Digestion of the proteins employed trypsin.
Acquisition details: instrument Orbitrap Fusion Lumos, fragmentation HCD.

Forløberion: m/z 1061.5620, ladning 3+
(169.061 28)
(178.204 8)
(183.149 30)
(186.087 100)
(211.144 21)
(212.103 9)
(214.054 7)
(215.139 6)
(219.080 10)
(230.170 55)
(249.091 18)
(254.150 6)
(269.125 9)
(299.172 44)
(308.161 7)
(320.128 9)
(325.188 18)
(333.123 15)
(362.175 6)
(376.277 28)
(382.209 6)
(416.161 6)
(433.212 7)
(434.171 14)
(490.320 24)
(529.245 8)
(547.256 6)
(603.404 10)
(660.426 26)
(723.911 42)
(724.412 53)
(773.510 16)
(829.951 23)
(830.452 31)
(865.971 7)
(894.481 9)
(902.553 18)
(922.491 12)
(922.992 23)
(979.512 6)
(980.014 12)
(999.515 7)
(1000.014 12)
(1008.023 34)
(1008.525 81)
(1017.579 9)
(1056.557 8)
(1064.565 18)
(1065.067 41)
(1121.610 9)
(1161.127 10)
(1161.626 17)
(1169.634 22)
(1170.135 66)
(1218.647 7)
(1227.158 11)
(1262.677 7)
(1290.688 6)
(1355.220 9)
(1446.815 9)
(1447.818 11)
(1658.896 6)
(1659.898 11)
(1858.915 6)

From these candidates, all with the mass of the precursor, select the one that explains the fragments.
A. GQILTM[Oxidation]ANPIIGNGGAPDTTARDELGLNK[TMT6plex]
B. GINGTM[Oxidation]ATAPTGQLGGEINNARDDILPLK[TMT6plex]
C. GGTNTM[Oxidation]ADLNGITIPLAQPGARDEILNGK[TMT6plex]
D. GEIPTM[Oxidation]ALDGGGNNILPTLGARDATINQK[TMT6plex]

A, which is GQILTM[Oxidation]ANPIIGNGGAPDTTARDELGLNK[TMT6plex].

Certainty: 0.99
Peak identities: 376.277 is y1 | 490.320 is y2 | 603.404 is y3 | 660.426 is y4 | 773.510 is y5 | 902.553 is y6 | 1017.579 is y7 | 1446.815 is y11 | 723.911 is y11(2+) | 1658.896 is y13 | 829.951 is y13(2+) | 922.491 is y16(2+) | 979.512 is y17(2+) | 1008.023 is y18(2+) | 1064.565 is y19(2+) | 1169.634 is y21(2+) | 186.087 is b2 | 299.172 is b3 | 999.515 is y18-NH3(2+) | 1161.127 is y21-NH3(2+) | 169.061 is b2-NH3 | 183.149 is int. PI-CO | 211.144 is int. PI | 212.103 is int. NP | 215.139 is int. LT | 219.080 is int. M[Oxidation]A | 249.091 is int. TM[Oxidation] | 320.128 is int. TM[Oxidation]A | 325.188 is int. NPI | 333.123 is int. M[Oxidation]AN | 362.175 is int. LTM[Oxidation] | 433.212 is int. LTM[Oxidation]A | 434.171 is int. TM[Oxidation]AN | 230.170 is tag ion | 724.412 is y11(2+) M+1 | 830.452 is y13(2+) M+1 | 922.992 is y16(2+) M+1 | 980.014 is y17(2+) M+1 | 1000.014 is y18-NH3(2+) M+1 | 1008.525 is y18(2+) M+1 | 1065.067 is y19(2+) M+1 | 1161.626 is y21-NH3(2+) M+1 | 1447.818 is y11 M+1 | 1659.898 is y13 M+1